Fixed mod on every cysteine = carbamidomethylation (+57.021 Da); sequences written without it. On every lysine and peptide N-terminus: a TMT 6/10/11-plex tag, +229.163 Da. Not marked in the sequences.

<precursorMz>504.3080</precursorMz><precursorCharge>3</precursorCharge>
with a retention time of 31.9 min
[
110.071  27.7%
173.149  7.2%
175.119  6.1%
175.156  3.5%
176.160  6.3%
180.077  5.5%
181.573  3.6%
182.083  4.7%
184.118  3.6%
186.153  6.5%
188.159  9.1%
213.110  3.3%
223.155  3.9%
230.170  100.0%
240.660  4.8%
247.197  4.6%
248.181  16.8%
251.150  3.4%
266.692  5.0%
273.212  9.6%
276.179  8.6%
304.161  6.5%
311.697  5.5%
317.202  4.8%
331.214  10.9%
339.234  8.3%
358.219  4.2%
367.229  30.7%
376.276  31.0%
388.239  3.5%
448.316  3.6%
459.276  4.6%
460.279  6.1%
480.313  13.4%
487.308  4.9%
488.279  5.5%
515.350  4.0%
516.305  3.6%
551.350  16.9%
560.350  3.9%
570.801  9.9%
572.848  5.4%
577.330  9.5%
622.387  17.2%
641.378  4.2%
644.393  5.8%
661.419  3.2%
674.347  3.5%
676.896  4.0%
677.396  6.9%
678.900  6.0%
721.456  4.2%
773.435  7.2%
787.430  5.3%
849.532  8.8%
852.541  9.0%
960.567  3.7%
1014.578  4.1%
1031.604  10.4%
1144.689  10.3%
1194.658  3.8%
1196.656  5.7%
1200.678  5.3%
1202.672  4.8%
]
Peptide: HLAAVEERK
Match probability: 0.99
Alternative assignments: n/a
Chemical formula: C61[13C]8H117N17[15N]2O18
Monoisotopic mass: 1509.9033 Da
Precursor mass error: -0.8 ppm
Intensity explained: 60%
Backbone bonds with an ion: 8 of 8
Peak identities:
mz,ion
376.276,y(1)
266.692,y(2)^2
661.419,y(3)
331.214,y(3)^2
960.567,y(6)
1031.604,y(7)
516.305,y(7)^2
1144.689,y(8)
572.848,y(8)^2
367.229,b(1)
184.118,b(1)^2
480.313,b(2)
240.660,b(2)^2
551.350,b(3)
276.179,b(3)^2
622.387,b(4)
311.697,b(4)^2
721.456,b(5)
515.350,y(2)-NH3
644.393,y(3)-NH3
773.435,y(4)-NH3
1014.578,y(7)-NH3
339.234,a(1)
110.071,immonium H
230.170,cleaved tag

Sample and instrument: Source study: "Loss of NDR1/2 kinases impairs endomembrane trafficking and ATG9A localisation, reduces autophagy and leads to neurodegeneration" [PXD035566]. Sample from Mus musculus. Experimental condition: strain: C57BL/6J background; material: hippocampus; time: postnatal day 20; extract: total proteome (phospho-enrichment flow-through), high-pH reversed-phase fraction; tmt mix: 5 control and 5 Ndr1/2 double knockout hippocampi; fraction: high-pH fraction 4. Digestion was done with trypsin. Note that the data were acquired on Orbitrap Eclipse with HCD fragmentation.